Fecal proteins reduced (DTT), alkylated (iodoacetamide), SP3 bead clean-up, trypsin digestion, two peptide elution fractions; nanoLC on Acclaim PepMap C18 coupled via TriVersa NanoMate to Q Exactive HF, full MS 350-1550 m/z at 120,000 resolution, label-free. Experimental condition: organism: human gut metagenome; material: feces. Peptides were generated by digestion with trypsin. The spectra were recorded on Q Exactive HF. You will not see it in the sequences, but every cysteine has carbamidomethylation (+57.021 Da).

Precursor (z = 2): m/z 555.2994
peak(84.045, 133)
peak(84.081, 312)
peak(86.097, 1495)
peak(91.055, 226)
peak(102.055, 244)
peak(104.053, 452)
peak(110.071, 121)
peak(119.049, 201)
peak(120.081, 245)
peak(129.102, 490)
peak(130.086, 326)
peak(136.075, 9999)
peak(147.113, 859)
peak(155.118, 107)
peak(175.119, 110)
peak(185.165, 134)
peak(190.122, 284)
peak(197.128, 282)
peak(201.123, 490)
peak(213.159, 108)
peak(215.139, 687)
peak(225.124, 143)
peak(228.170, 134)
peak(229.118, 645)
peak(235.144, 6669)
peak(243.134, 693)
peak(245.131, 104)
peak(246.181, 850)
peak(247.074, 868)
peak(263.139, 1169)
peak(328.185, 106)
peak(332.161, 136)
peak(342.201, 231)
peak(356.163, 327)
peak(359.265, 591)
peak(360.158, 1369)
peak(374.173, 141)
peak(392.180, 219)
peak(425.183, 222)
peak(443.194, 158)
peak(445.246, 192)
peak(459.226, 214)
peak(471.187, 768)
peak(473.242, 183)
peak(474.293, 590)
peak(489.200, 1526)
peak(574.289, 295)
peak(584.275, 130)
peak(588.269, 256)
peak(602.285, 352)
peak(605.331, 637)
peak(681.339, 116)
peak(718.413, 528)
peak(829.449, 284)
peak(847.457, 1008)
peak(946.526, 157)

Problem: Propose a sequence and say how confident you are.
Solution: YVEIMDIVK
Certainty: 99%

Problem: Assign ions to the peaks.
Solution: 136.075: imm Y; 235.144: a2; 489.200: internal-EIMD; 86.097: imm L/I; 360.158: internal-IMD; 263.139: b2; 847.457: y7; 247.074: internal-MD; 147.113: y1; 246.181: y2; 243.134: internal-EI; 215.139: internal-EI-CO; 229.118: internal-VE; 605.331: y5; 359.265: y3; 474.293: y4; 718.413: y6; 201.123: internal-VE-CO; 129.102: y1-H2O; 104.053: imm M; 130.086: y1-NH3; 84.081: imm K-NH3; 829.449: y7-H2O; 102.055: imm E; 342.201: internal-VEI; 392.180: b3; 459.226: internal-MDIV; 473.242: internal-VEIM; 946.526: y8; 225.124: internal-EI-H2O; 374.173: b3-H2O; 185.165: internal-IV-CO; 228.170: y2-H2O; 84.045: imm E-H2O; 213.159: internal-IV; 328.185: internal-DIV; 245.131: b2-H2O